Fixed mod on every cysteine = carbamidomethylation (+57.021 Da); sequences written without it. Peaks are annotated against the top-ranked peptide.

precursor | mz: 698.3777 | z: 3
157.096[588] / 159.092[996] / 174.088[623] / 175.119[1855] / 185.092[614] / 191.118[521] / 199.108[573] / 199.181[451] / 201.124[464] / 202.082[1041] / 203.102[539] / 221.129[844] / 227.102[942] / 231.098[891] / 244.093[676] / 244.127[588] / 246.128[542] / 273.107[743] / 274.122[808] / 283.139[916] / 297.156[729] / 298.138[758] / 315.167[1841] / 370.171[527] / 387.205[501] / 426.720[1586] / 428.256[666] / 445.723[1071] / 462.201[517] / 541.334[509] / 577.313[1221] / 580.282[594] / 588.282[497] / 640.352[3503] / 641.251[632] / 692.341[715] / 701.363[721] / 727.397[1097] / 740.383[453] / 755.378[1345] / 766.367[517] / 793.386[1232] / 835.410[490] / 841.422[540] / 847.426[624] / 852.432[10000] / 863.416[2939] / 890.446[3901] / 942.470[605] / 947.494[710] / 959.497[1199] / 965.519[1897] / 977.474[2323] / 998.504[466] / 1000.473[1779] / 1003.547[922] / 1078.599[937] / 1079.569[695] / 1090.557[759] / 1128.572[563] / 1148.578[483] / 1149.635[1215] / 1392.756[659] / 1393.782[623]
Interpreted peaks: [(175.12, "y(1) +R"), (640.35, "y(6)"), (755.38, "y(7) +D"), (852.43, "y(8) +P"), (426.72, "y(8)++"), (965.52, "y(9) +L"), (1078.60, "y(10) +L"), (1149.64, "y(11) +A"), (1392.76, "y(14) +SGV"), (202.08, "b(2) +NS"), (315.17, "b(3) +L"), (588.28, "b(5) +CL"), (701.36, "b(6) +I"), (835.41, "y(8)-NH3"), (297.16, "b(3)-H2O"), (298.14, "b(3)-NH3"), (998.50, "b(10)-NH3"), (174.09, "a(2)"), (157.10, "internal GV"), (201.12, "internal SL"), (244.13, "internal SGV"), (246.13, "internal LC-CO"), (274.12, "internal LC"), (387.21, "internal LCL")]
Peptide candidates:
#1 NSLCLISGVALLPDGGTIHR: 99%
PTMs: only the fixed ones
Error: +0.7 ppm
Matched intensity: 48%
Bonds covered: 11 of 19
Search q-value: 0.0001
Neutral mass: 2092.111 Da
Order not fixed by the main ion series: N1-S2, C4-L5, S7-V9, G15-H19

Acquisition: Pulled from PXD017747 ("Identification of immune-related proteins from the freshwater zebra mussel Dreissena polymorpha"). Taxon: Dreissena polymorpha. Proteolysis was carried out with trypsin. Acquisition instrument: Q Exactive HF.